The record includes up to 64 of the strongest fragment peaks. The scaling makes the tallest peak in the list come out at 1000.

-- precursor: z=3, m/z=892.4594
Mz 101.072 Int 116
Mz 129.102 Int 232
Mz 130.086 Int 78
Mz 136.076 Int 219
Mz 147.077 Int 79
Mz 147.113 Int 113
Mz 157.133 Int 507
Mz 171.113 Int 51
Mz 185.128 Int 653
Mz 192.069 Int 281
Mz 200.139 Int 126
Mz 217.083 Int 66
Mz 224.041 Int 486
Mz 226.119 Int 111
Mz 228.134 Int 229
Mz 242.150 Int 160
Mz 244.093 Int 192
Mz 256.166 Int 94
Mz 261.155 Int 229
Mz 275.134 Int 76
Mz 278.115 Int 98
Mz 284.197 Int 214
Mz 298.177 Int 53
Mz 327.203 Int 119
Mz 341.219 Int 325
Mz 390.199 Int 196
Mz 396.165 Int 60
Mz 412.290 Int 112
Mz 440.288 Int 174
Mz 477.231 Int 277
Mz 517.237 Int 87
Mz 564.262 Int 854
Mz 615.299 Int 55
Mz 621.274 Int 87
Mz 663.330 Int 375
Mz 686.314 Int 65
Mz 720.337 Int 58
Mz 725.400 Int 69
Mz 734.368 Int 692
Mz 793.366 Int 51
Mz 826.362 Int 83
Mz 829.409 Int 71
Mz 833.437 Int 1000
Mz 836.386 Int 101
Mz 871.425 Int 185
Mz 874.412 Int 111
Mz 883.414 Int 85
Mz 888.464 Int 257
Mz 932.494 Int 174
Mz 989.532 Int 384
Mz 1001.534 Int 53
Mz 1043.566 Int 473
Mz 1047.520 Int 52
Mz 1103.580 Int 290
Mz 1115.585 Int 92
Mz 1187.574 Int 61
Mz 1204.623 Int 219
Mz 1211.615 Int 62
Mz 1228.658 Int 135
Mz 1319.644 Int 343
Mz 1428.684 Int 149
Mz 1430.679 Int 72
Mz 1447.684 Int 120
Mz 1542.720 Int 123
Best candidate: AIVGVNGNYINIQDTNGVVAVSSENK (confidence 99%)
PTMs: none
Elemental formula: C114H187N33O41
Explained intensity: 78%
Backbone bonds with an ion: 22 of 25
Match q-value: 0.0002
From protein: Cell division protein FtsA (ftsA, P28264)
Protein positions: 75-100
Organism: Bacillus subtilis
Order not fixed by the main ion series: A1-I2, N6-N8
Identified fragments: y1 at 147.113, y2 at 261.155, y3 at 390.199, y4 at 477.231, y5 at 564.262, y6 at 663.330, y7 at 734.368, y8 at 833.437, y9 at 932.494, y10 at 989.532, y11 at 1103.580, y12 at 1204.623, y13 at 1319.644, y14 at 1447.684, b2 at 185.128, b3 at 284.197, b4 at 341.219, b5 at 440.288, b8 at 725.400, b9 at 888.464, b10 at 1001.534, b11 at 1115.585, b12 at 1228.658, y1-H2O at 129.102, y1-NH3 at 130.086, y14-NH3 at 1430.679, y16-NH3^2+ at 829.409, b9-NH3 at 871.425, a2 at 157.133, a5 at 412.290, int(VA) at 171.113, int(IN-CO) at 200.139, int(DT) at 217.083, int(IN) at 228.134, int(IQ) at 242.150, int(QD) at 244.093, int(VGV) at 256.166, int(NY) at 278.115, int(GVVA) at 327.203, immonium Q at 101.072, immonium Y at 136.076

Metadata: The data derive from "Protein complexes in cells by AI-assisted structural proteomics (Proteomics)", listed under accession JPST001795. Sampled organism(s): Bacillus subtilis subsp. subtilis str. 168. The sample: strain: 168. Enzymatic digestion was performed using trypsin. The spectra were recorded on Q Exactive.